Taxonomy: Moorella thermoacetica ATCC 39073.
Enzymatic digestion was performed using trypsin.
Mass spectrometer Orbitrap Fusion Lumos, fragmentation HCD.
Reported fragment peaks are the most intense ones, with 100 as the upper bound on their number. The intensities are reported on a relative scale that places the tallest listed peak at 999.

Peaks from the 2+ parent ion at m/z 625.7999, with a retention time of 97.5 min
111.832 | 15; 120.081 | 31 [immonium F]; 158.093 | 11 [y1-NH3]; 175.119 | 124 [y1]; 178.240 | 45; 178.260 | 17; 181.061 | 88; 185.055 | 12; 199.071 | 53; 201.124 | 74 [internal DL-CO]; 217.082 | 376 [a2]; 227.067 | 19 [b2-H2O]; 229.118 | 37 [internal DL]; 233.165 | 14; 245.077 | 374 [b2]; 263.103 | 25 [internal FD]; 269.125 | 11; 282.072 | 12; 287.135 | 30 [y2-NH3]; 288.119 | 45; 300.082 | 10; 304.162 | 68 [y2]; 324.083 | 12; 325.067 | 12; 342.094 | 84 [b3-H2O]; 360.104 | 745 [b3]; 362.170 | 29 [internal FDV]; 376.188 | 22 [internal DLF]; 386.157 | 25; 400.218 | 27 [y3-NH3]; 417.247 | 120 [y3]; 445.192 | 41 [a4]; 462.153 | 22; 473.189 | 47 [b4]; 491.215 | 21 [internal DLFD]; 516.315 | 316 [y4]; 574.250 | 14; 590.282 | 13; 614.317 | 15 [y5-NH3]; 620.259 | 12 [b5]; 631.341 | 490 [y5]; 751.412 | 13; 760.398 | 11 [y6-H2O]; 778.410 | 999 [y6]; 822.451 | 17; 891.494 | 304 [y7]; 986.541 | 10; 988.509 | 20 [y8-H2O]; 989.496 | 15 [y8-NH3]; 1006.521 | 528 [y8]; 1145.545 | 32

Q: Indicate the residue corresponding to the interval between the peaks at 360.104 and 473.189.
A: They sit 113.085 apart, and that matches leucine or isoleucine (L/I) (residue mass 113.084).

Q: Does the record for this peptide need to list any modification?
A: Nope.

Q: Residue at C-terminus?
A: It is arginine (R).

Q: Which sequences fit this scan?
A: DEDLFDVIER
Probability: 99%

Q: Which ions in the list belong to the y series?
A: y1, y2, y3, y4, y5, y6, y7 and y8.

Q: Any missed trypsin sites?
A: None.

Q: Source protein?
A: 5-hydroxybenzimidazole synthase BzaA (bzaA, Q2RHR4), residues 142 to 151; number of other genes with the same peptide: 2.

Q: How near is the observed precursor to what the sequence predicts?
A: m/z calculated: 625.7986. Resulting error: +2.1 ppm.